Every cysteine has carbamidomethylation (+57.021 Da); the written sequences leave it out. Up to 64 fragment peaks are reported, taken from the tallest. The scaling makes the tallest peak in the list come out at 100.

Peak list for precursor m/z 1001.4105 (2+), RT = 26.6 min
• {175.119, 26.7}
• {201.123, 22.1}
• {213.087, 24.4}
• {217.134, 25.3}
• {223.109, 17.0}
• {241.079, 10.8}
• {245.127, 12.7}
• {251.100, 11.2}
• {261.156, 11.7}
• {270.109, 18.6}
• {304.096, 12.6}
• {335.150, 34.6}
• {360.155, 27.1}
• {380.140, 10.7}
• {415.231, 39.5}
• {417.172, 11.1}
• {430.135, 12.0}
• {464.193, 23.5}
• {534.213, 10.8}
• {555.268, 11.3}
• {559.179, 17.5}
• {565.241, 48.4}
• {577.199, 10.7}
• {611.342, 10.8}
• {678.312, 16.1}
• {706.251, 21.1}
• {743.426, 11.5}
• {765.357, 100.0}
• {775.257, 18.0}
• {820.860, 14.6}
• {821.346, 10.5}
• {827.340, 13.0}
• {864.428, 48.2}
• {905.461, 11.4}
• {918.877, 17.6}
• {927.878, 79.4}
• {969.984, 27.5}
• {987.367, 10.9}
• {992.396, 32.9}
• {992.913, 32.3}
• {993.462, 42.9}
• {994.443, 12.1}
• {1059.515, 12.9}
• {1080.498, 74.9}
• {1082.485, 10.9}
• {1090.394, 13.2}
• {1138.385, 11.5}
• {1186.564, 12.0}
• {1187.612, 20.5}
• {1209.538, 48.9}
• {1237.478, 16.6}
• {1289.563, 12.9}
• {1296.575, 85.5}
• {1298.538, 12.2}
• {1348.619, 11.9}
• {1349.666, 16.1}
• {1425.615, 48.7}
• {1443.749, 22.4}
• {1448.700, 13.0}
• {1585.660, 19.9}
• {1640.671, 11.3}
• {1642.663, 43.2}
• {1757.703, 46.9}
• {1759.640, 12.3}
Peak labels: 175.119 is y1 +R, 335.150 is y2 +C, 464.193 is y3 +E, 565.241 is y4 +T, 678.312 is y5 +L, 765.357 is y6 +S, 864.428 is y7 +V, 993.462 is y8 +E, 1080.498 is y9 +S, 1209.538 is y10 +E, 1296.575 is y11 +S, 1425.615 is y12 +E, 1585.660 is y13 +C, 1642.663 is y14 +G, 1757.703 is y15 +D, 927.878 is y16 2+ +P, 245.127 is b2 +FP, 360.155 is b3 +D, 417.172 is b4 +G, 577.199 is b5 +C, 706.251 is b6 +E, 1138.385 is b10, 1237.478 is b11 +V, 918.877 is y16-H2O 2+, 217.134 is a2, 992.396 is precursor-H2O 2+, 992.913 is precursor-NH3 2+, 201.123 is int SL, 213.087 is int PD, 270.109 is int PDG, 559.179 is int PDGCE
Top hit: FPDGCESESEVSLTECR [0.99]
Formula: C80H124N22O34S2 | Precursor mass error: -1.4 ppm | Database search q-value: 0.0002 | Order not shown by the fragments: none

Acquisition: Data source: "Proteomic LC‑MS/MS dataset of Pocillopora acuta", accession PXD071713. Biological source: Pocillopora acuta. Experimental condition: material: whole larvae (pool of 10); time: planula larva. The digest was prepared with trypsin. MS2 spectra: HCD, acquired on Q Exactive HF.